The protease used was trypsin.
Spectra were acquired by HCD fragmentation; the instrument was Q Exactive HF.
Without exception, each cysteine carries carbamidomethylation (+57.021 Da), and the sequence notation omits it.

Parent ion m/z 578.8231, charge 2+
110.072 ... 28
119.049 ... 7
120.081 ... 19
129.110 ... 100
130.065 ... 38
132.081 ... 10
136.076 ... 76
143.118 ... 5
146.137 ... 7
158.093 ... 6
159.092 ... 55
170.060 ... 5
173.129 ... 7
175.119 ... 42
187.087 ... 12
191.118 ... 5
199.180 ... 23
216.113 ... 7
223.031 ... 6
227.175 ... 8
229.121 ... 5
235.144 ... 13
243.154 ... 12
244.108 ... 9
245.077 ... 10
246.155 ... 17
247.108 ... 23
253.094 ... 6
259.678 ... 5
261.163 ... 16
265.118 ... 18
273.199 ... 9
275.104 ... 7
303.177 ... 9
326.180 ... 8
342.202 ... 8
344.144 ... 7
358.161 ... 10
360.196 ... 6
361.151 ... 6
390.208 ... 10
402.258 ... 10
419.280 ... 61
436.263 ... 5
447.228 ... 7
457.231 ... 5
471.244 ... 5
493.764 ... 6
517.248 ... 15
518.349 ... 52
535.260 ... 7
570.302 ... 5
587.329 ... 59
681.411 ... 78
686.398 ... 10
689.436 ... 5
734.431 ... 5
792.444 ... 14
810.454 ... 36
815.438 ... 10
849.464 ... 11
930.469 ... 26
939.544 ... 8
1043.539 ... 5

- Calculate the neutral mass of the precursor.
  (m/z − 1.00728) × 2 = 1155.632 Da.

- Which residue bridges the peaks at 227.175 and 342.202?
  Observed difference: 115.027. Matching residue: aspartate (D). Residue mass: 115.027.

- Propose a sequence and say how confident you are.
  #1 ILDEVPFPAR | 0.99

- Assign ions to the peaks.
  120.081 = imm. F, 158.093 = y1-NH3, 175.119 = y1, 199.180 = a2, 227.175 = b2, 246.155 = y2, 326.180 = y3-NH3, 342.202 = b3, 344.144 = int DEV, 358.161 = int LDE, 457.231 = int LDEV, 471.244 = b4, 587.329 = y5, 686.398 = y6, 815.438 = y7, 930.469 = y8

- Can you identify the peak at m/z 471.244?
  The signal at m/z 471.244 is annotated b4: the first 4 residues (ILDE), charge 1+.

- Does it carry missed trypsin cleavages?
  Missed sites: 0.